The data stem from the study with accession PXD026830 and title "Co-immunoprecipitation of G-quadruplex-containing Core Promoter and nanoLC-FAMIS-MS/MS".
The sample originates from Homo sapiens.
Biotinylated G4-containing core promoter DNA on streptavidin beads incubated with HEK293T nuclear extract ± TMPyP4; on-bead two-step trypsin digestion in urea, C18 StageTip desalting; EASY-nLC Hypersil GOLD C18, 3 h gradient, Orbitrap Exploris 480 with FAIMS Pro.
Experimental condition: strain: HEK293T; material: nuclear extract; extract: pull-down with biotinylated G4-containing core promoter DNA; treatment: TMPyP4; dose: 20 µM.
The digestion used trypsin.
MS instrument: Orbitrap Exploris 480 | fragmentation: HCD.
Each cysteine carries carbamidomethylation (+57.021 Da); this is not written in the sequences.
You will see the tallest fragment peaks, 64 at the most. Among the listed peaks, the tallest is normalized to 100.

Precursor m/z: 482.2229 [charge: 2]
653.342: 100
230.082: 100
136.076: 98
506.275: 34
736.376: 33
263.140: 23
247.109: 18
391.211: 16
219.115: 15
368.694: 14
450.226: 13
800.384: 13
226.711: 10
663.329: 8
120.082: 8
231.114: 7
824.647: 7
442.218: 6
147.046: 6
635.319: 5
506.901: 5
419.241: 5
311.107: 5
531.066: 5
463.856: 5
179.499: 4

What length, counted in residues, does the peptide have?
The peptide is 7 residues long.

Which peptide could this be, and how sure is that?
YM(+15.99)FSRPF [99%]

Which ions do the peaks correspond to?
263.140 is y2 | 419.241 is y3 | 506.275 is y4 | 653.342 is y5 | 800.384 is y6 | 311.107 is b2 | 736.376 is y6-64 | 247.109 is b2-64 | 450.226 is parent-64(2+) | 391.211 is int(FSR) | 120.082 is imm. F | 136.076 is imm. Y